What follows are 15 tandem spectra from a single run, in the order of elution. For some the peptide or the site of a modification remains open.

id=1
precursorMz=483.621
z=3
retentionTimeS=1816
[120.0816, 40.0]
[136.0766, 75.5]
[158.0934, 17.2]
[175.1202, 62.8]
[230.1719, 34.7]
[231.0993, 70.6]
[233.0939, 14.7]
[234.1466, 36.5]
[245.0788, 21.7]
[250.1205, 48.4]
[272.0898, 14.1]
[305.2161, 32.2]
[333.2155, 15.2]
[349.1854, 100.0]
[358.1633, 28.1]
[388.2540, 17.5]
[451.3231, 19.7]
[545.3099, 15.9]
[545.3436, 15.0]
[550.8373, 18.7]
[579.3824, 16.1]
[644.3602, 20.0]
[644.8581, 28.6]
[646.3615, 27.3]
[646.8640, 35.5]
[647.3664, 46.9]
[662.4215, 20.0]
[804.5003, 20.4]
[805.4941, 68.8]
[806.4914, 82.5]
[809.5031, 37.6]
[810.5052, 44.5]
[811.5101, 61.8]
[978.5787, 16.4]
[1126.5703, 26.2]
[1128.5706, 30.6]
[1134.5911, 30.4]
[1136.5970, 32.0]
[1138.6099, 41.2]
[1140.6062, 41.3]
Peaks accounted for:
175.12  y1 +R
349.19  y3 +SS
550.84  b4^2+
158.09  y1-NH3
120.08  imm(F)
305.22  whole tag
Call: (tmtpro)-K(tmtpro)TFDSSR
Reliability: leaning

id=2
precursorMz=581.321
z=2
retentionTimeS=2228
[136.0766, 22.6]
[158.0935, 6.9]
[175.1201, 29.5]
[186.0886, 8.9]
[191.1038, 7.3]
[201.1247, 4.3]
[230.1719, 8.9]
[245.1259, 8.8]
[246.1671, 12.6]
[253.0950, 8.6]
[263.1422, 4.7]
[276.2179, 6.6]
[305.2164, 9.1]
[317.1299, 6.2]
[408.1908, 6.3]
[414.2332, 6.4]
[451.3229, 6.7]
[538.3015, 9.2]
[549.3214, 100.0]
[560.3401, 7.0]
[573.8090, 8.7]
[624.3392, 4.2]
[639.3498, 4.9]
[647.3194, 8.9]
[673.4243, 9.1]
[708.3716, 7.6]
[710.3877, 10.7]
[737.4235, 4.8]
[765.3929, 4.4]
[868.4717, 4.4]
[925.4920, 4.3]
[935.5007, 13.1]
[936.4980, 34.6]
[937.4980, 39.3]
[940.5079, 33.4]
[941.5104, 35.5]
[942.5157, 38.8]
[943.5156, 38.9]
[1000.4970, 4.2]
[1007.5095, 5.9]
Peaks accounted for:
175.12  y1 +R
538.30  y4 +LYS
639.35  y5 +T
710.39  y6 +A
624.34  b3 +(tmtpro)-M(ox)AT
737.42  b4 +L
158.09  y1-NH3
245.13  y2-NH3
408.19  y3-NH3
560.34  b3-CH4SO
673.42  b4-CH4SO
549.32  precursor-CH4SO^2+
136.08  imm(Y)
305.22  whole tag
Call: (tmtpro)-M(ox)ATLYSR
Reliability: confident
Modifications: a TMTpro tag on the N-terminus and oxidation on M1
Theoretical neutral mass: 1160.6184 Da
Matched intensity: 39%
Bonds covered: 5 of 6
Order not fixed by the main ion series: Y5-S6

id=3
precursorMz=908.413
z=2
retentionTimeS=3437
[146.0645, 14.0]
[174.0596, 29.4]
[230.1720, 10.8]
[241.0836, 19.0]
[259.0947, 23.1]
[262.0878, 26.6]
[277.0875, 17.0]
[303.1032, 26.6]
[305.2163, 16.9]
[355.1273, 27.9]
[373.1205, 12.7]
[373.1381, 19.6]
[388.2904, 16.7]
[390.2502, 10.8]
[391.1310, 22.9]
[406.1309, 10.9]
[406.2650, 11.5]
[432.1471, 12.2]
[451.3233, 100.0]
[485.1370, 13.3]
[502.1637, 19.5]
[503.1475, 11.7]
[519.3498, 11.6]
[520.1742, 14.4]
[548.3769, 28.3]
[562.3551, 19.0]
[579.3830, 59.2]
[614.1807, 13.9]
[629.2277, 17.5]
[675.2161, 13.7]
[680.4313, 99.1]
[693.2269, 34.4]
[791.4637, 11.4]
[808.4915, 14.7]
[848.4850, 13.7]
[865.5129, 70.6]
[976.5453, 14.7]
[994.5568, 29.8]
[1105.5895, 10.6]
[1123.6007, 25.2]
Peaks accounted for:
451.32  y1 +K(tmtpro)
579.38  y2 +Q
680.43  y3 +T
808.49  y4 +Q
865.51  y5 +G
994.56  y6 +E
1123.60  y7 +E
174.06  b1 +(ac)-M
303.10  b2 +E
432.15  b3 +E
693.23  b5 +NM(ox)
562.36  y2-NH3
791.46  y4-NH3
848.49  y5-NH3
976.55  y6-H2O
1105.59  y7-H2O
629.23  b5-CH4SO
675.22  b5-H2O
146.06  a1
241.08  int. EE-H2O
259.09  int. EE
262.09  int. NM(ox)
277.09  int. M(ox)E
355.13  int. EEN-H2O
373.12  int. ENM(ox)-H2O
373.14  int. EEN
391.13  int. ENM(ox)
406.13  int. M(ox)EE
520.17  int. EENM(ox)
305.22  whole tag
Call: (ac)-MEENM(ox)EEGQTQK(tmtpro)
Reliability: confident
Modifications: acetylation on the N-terminus, oxidation on M5 and a TMTpro tag on K12
Theoretical neutral mass: 1814.7987 Da
Matched intensity: 85%
Bonds covered: 10 of 11
Order not fixed by the main ion series: N4-M5

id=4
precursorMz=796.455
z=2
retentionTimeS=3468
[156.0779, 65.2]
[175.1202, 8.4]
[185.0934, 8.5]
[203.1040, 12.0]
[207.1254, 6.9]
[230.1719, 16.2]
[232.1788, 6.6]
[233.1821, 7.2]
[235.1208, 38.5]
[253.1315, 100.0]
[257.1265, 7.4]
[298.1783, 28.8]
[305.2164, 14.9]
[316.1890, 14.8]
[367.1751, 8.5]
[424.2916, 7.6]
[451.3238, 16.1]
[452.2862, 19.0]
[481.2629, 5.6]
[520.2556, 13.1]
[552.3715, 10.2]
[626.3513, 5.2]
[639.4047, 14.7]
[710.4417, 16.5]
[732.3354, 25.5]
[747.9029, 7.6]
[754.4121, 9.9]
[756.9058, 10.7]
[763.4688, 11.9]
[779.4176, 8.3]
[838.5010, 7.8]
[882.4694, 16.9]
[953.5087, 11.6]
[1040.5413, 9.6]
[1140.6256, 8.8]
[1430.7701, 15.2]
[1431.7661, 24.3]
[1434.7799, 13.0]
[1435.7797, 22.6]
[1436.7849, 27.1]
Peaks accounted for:
451.32  y1 +K(tmtpro)
552.37  y2 +T
639.40  y3 +S
710.44  y4 +A
838.50  y5 +Q
1140.63  y8 +SSQ
452.29  b1 +(tmtpro)-F
626.35  b3 +SS
754.41  b4 +Q
882.47  b5 +Q
953.51  b6 +A
1040.54  b7 +S
424.29  a1
305.22  whole tag
Call: (tmtpro)-FSSQQASTK(tmtpro)
Reliability: confident
Modifications: a TMTpro tag on the N-terminus and a TMTpro tag on K9
Theoretical neutral mass: 1590.8863 Da
Matched intensity: 25%
Bonds covered: 7 of 8
Order not fixed by the main ion series: none

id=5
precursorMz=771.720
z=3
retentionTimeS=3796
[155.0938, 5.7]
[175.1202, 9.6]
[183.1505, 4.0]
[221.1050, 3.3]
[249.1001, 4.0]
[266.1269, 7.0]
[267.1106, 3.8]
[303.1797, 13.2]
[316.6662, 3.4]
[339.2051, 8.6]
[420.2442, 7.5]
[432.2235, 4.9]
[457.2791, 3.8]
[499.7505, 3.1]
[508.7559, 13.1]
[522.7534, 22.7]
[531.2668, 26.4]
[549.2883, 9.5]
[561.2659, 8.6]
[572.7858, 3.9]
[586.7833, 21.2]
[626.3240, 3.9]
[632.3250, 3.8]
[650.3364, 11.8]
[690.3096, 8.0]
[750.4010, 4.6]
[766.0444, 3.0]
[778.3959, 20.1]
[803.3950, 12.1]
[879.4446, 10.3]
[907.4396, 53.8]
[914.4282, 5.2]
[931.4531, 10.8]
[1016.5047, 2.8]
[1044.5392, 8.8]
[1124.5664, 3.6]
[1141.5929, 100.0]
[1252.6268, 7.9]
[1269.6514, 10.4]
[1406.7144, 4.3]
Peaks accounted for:
175.12  y1 +R
303.18  y2 +Q
432.22  y3 +E
561.27  y4 +E
690.31  y5 +E
803.40  y6 +L
931.45  y7 +Q
1044.54  y8 +L
1141.59  y9 +P
1269.65  y10 +Q
1406.71  y11 +H
420.24  b1 +(tmtpro)-D
549.29  b2 +E
650.34  b3 +T
778.40  b4 +Q
907.44  b5 +E
522.75  b6^2+ +H
586.78  b7^2+ +Q
914.43  y7-NH3
1124.57  y9-NH3
1252.63  y10-NH3
626.32  y10-H2O^2+
632.33  b3-H2O
750.40  a4
879.44  a5
766.04  precursor-NH3^3+
249.10  int. EH-H2O
266.13  int. HQ
267.11  int. EH
339.21  int. QPL
Call: (tmtpro)-DETQEHQPLQLEEEQR
Reliability: confident
Modifications: a TMTpro tag on the N-terminus
Theoretical neutral mass: 2312.1205 Da
Matched intensity: 85%
Bonds covered: 15 of 15
Order not fixed by the main ion series: none

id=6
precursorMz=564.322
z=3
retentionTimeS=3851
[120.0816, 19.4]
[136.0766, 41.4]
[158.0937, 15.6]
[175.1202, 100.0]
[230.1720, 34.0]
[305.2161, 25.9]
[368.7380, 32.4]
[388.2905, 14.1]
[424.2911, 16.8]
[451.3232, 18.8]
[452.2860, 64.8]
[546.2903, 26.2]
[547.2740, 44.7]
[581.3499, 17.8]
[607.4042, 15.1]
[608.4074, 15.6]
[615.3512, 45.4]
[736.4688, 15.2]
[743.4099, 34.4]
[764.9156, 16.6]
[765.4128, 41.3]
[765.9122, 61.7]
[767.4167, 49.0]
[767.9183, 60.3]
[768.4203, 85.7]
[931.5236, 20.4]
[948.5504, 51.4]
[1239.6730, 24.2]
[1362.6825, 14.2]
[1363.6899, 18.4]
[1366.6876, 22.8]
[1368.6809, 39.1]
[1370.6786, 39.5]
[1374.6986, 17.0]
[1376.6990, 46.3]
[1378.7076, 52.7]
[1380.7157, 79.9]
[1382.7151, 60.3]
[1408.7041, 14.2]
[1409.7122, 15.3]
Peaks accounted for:
175.12  y1 +R
736.47  y3 +K(tmtpro)E
368.74  y3^2+
948.55  y5 +PD
1239.67  y7 +YQ
452.29  b1 +(tmtpro)-F
615.35  b2 +Y
743.41  b3 +Q
158.09  y1-NH3
931.52  y5-NH3
424.29  a1
120.08  imm(F)
136.08  imm(Y)
305.22  whole tag
Call: (tmtpro)-FYQPDK(tmtpro)ER
Reliability: confident
Modifications: a TMTpro tag on the N-terminus and a TMTpro tag on K6
Theoretical neutral mass: 1689.9336 Da
Matched intensity: 36%
Bonds covered: 5 of 7
Order not fixed by the main ion series: P4-D5, K6-E7

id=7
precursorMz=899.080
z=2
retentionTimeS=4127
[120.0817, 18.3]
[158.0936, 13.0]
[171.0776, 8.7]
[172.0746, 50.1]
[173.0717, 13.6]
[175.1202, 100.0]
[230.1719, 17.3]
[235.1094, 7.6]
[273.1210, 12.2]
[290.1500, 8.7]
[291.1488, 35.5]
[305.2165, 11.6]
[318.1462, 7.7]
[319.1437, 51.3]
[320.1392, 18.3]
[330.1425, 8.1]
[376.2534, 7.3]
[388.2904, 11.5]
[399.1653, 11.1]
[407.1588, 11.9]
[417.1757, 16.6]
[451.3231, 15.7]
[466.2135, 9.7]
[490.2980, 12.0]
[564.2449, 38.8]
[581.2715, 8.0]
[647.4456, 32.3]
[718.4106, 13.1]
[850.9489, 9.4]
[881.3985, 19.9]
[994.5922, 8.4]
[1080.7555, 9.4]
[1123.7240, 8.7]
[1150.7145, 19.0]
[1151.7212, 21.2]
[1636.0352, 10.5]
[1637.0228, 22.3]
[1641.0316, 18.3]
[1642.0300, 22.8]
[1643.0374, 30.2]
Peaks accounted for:
451.32  y1 +K(tmtpro)
647.45  y3 +PV
376.25  b1 +(tmtpro)-A
490.30  b2 +N
718.41  b4 +VE
1150.71  b5 +K(tmtpro)
305.22  whole tag
1151.72  b5 isotope
Call: (tmtpro)-ANVEK(tmtpro)PVK(tmtpro)
Reliability: fairly confident
Modifications: a TMTpro tag on the N-terminus, a TMTpro tag on K5 and a TMTpro tag on K8
Theoretical neutral mass: 1796.1342 Da
Matched intensity: 17%
Bonds covered: 5 of 7
Order not fixed by the main ion series: V3-E4, P6-V7

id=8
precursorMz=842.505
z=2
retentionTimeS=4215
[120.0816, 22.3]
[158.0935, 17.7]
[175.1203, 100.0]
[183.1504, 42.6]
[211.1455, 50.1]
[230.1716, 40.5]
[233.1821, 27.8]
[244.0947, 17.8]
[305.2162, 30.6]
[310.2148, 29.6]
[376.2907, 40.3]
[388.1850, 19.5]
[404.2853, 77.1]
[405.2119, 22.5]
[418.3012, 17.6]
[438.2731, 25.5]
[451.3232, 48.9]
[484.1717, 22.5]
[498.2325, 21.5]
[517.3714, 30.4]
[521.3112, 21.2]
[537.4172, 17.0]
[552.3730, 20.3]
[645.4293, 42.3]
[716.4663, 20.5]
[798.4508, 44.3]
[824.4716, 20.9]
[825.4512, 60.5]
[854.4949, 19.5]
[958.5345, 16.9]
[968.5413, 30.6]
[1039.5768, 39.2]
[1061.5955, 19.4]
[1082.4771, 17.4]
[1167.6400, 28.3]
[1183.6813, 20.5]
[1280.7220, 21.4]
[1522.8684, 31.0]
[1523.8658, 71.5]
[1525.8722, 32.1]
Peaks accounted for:
451.32  y1 +K(tmtpro)
552.37  y2 +T
854.49  y6
968.54  y7 +N
1039.58  y8 +A
1167.64  y9 +Q
1280.72  y10 +L
404.29  b1 +(tmtpro)-V
517.37  b2 +L
645.43  b3 +Q
716.47  b4 +A
1061.60  b8
376.29  a1
305.22  whole tag
Call: (tmtpro)-VLQANSGSATK(tmtpro)
Reliability: confident
Modifications: a TMTpro tag on the N-terminus and a TMTpro tag on K11
Theoretical neutral mass: 1682.9812 Da
Matched intensity: 36%
Bonds covered: 8 of 10
Order not fixed by the main ion series: S6-S8

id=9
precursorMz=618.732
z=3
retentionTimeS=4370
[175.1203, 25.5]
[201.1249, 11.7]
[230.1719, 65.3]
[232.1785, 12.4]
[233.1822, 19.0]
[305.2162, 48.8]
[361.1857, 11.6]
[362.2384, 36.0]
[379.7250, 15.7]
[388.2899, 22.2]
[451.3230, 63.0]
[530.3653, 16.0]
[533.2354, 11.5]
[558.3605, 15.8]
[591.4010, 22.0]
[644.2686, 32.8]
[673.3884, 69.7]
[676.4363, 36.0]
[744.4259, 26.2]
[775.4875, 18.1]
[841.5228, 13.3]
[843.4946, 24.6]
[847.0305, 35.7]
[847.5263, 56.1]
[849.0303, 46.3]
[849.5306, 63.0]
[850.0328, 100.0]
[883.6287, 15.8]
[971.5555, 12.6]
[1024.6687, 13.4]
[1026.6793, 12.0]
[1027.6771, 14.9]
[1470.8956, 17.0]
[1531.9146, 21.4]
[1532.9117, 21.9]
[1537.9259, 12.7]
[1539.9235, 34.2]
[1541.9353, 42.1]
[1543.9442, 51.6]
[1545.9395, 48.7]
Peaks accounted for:
451.32  y1 +K(tmtpro)
883.63  y2 +K(tmtpro)
591.40  y5^2+ +AVQ
362.24  b1 +(tmtpro)-G
558.36  b3 +PV
673.39  b4 +D
744.43  b5 +A
843.49  b6 +V
971.56  b7 +Q
530.37  a3
305.22  whole tag
Call: (tmtpro)-GPVDAVQK(tmtpro)K(tmtpro)
Reliability: confident
Modifications: a TMTpro tag on the N-terminus, a TMTpro tag on K8 and a TMTpro tag on K9
Theoretical neutral mass: 1853.1556 Da
Matched intensity: 28%
Bonds covered: 7 of 8
Order not fixed by the main ion series: P2-V3

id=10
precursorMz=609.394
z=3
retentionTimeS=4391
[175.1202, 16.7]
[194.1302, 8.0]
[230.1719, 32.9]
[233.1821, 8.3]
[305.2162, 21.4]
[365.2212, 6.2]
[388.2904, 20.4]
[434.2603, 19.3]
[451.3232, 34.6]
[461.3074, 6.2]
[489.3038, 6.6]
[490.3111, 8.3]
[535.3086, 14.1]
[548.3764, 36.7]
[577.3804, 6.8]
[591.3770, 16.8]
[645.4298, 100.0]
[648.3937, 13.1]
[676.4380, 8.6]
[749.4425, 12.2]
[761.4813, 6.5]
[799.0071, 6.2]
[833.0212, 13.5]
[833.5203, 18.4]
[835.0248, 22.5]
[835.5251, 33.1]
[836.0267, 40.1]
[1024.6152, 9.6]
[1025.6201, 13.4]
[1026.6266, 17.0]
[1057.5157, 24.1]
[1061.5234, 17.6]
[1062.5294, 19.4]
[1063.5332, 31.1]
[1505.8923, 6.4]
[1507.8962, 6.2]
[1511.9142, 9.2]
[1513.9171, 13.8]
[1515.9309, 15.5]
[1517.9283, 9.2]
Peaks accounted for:
451.32  y1 +K(tmtpro)
548.38  y2 +P
645.43  y3 +P
434.26  b1 +(tmtpro)-E
535.31  b2 +T
648.39  b3 +I
749.44  b4 +T
591.38  b5^2+ +K(tmtpro)
305.22  whole tag
Call: (tmtpro)-ETITK(tmtpro)PPK(tmtpro)
Reliability: confident
Modifications: a TMTpro tag on the N-terminus, a TMTpro tag on K5 and a TMTpro tag on K8
Theoretical neutral mass: 1825.1495 Da
Matched intensity: 37%
Bonds covered: 7 of 7
Order not fixed by the main ion series: none

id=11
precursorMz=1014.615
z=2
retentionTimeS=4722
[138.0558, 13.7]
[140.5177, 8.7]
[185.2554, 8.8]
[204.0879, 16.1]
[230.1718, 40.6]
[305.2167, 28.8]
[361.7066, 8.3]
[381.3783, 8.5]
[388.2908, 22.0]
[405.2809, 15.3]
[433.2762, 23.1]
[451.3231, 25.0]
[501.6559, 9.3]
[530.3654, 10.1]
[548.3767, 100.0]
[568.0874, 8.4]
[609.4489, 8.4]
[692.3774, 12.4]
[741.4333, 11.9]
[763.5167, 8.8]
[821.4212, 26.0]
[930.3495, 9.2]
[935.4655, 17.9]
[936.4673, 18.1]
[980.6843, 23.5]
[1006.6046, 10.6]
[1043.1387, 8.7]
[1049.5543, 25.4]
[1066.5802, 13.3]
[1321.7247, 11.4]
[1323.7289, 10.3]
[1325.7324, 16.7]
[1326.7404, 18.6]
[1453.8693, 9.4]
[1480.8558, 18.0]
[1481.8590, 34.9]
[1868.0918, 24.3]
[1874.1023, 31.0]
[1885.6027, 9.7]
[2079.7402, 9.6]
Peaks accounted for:
451.32  y1 +K(tmtpro)
548.38  y2 +P
980.68  y3 +K(tmtpro)
433.28  b1 +(tmtpro)-Q
692.38  b3 +MQ
821.42  b4 +E
935.47  b5 +N
1480.86  b7 +LK(tmtpro)
530.37  y2-H2O
405.28  a1
305.22  whole tag
936.47  b5 isotope
Call: (tmtpro)-QMQENLK(tmtpro)PK(tmtpro)
Reliability: confident
Modifications: a TMTpro tag on the N-terminus, a TMTpro tag on K7 and a TMTpro tag on K9
Theoretical neutral mass: 2027.2019 Da
Matched intensity: 43%
Bonds covered: 7 of 8
Order not fixed by the main ion series: M2-Q3

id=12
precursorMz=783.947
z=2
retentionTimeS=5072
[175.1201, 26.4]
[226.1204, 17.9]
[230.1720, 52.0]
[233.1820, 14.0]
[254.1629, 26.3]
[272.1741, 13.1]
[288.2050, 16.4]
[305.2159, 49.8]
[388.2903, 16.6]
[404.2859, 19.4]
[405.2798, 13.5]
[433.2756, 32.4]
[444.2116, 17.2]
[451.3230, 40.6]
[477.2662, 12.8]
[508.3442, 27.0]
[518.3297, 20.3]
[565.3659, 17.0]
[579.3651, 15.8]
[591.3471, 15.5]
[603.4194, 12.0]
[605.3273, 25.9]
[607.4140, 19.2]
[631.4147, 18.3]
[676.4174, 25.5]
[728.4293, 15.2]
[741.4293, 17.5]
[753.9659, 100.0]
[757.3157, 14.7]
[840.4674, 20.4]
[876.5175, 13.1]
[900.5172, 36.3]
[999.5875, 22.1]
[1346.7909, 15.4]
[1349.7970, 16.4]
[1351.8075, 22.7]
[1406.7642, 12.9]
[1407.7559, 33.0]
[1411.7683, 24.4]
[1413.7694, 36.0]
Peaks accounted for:
451.32  y1 +K(tmtpro)
565.37  y2 +N
728.43  y3 +Y
433.28  b1 +(tmtpro)-Q
591.35  b3 +AS
405.28  a1
305.22  whole tag
Call: (tmtpro)-QASFTYNK(tmtpro)
Reliability: fairly confident
Modifications: a TMTpro tag on the N-terminus and a TMTpro tag on K8
Theoretical neutral mass: 1565.8699 Da
Matched intensity: 19%
Bonds covered: 5 of 7
Order not fixed by the main ion series: A2-S3, F4-T5

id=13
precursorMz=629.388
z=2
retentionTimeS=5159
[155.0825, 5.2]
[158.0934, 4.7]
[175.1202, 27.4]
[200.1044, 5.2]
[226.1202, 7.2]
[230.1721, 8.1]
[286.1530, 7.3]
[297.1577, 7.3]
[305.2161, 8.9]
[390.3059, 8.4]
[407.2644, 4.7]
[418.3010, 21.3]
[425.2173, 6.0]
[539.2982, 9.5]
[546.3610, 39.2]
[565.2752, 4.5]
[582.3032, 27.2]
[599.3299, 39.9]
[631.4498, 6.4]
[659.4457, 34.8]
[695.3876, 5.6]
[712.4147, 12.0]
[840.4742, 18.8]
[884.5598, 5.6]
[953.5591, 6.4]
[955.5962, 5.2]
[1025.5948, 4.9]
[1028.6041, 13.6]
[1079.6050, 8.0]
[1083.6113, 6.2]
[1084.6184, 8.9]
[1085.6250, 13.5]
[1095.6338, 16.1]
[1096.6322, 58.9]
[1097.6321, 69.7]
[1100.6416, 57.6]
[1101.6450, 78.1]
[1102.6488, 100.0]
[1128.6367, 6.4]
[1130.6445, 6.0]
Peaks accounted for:
175.12  y1 +R
599.33  y6
712.41  y7 +L
840.47  y8 +Q
418.30  b1 +(tmtpro)-L
546.36  b2 +Q
659.45  b3 +L
884.56  b6 +PGA
955.60  b7 +A
158.09  y1-NH3
286.15  y2-NH3
582.30  y6-NH3
695.39  y7-NH3
390.31  a1
631.45  a3
200.10  int. GAA
226.12  int. PGA
297.16  int. PGAA
425.22  int. PGAAQ
305.22  whole tag
Call: (tmtpro)-LQLPGAAQR
Reliability: confident
Modifications: a TMTpro tag on the N-terminus
Theoretical neutral mass: 1256.7526 Da
Matched intensity: 38%
Bonds covered: 6 of 8
Order not fixed by the main ion series: P4-A6

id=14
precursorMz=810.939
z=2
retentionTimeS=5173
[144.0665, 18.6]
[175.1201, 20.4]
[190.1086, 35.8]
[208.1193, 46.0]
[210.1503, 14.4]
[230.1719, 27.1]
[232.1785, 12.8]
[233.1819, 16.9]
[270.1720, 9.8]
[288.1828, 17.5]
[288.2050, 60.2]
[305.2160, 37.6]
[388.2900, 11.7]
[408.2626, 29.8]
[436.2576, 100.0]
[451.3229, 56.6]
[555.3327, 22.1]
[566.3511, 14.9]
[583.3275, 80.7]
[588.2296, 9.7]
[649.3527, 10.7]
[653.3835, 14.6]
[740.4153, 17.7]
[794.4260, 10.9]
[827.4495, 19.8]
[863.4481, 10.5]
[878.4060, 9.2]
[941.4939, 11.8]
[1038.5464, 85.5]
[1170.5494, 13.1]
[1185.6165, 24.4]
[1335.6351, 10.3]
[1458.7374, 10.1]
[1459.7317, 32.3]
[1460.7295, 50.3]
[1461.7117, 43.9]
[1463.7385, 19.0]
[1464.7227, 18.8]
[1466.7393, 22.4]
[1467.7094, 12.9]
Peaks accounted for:
451.32  y1 +K(tmtpro)
566.35  y2 +D
653.38  y3 +S
740.42  y4 +S
827.45  y5 +S
941.49  y6 +N
1038.55  y7 +P
1185.62  y8 +F
436.26  b1 +(tmtpro)-M
583.33  b2 +F
794.43  b4 +PN
1170.55  b8
863.45  b5-H2O
408.26  a1
555.33  a2
588.23  int. PNSSSD
305.22  whole tag
Call: (tmtpro)-MFPNSSSDK(tmtpro)
Reliability: confident
Modifications: a TMTpro tag on the N-terminus and a TMTpro tag on K9
Theoretical neutral mass: 1619.8474 Da
Matched intensity: 51%
Bonds covered: 8 of 8
Order not fixed by the main ion series: none

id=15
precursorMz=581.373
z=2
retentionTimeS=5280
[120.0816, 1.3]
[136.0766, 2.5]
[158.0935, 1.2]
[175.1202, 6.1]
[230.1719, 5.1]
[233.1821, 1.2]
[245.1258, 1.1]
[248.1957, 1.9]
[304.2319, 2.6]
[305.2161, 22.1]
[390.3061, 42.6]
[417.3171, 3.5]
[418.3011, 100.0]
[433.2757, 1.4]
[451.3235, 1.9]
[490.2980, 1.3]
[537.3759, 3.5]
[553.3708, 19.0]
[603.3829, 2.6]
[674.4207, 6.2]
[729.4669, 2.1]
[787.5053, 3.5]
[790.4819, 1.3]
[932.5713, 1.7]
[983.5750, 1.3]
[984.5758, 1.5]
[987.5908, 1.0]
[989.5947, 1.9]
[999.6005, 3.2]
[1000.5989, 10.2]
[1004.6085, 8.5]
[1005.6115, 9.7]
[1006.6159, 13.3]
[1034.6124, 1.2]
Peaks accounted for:
175.12  y1 +R
729.47  y7
433.28  b1 +(tmtpro)-Q
490.30  b2 +G
603.38  b3 +I
674.42  b4 +A
787.51  b5 +L
158.09  y1-NH3
245.13  y2-NH3
305.22  whole tag
Call: (tmtpro)-QGIALLSR
Reliability: fairly confident
Modifications: a TMTpro tag on the N-terminus
Theoretical neutral mass: 1160.7202 Da
Matched intensity: 17%
Bonds covered: 6 of 7
Order not fixed by the main ion series: L6-S7

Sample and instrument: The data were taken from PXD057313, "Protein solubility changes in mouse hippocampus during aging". The biological source of the sample is Mus musculus. Sample details: run type: fraction series; material: hippocampus; fraction: 9. The protease used was trypsin. Which instrument and fragmentation? Orbitrap Exploris 480 and HCD.